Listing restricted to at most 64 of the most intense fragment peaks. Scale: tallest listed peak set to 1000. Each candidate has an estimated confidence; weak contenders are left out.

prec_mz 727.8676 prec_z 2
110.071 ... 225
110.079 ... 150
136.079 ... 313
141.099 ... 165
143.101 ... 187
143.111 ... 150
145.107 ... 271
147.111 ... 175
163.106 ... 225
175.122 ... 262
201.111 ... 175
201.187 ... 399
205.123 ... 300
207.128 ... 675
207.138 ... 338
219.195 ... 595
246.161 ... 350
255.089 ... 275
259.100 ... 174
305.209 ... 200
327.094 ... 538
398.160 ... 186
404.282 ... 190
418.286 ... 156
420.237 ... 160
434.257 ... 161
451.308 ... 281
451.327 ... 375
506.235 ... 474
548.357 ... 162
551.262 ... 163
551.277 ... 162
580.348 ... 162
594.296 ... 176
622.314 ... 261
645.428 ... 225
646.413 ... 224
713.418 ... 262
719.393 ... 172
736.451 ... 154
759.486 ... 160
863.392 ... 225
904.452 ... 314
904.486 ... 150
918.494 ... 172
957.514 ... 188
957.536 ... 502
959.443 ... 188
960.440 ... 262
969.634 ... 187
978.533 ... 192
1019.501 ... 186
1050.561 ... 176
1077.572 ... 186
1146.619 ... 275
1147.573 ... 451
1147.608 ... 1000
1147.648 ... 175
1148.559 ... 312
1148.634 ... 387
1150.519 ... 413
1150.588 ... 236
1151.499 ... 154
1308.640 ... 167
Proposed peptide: [iTRAQ8plex]-MDAVLDMEAR (fairly confident, 90%)
Elemental formula: C53[13C]7H103N16[15N]O20S2; Precursor mass error: -0.4 ppm; Bond coverage: 6 of 9; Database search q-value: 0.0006; Observed mass: 1453.721 Da; Stretches of unproven order: V4-D6, M7-E8
Annotation: y1 at 175.122 | y2 at 246.161 | y4 at 506.235 | y8 at 904.452 | y9 at 1019.501 | b2 at 551.277 | b3 at 622.314 | cleaved tag at 305.209

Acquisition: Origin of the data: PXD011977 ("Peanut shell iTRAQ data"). The biological material was derived from Arachis hypogaea. The sample: run type: fraction series; material: shell; extract: high-pH reversed-phase peptide fraction; itraq channels: mixed treatment conditions. Enzymatic digestion was performed using trypsin. The peptides were measured on TripleTOF 5600.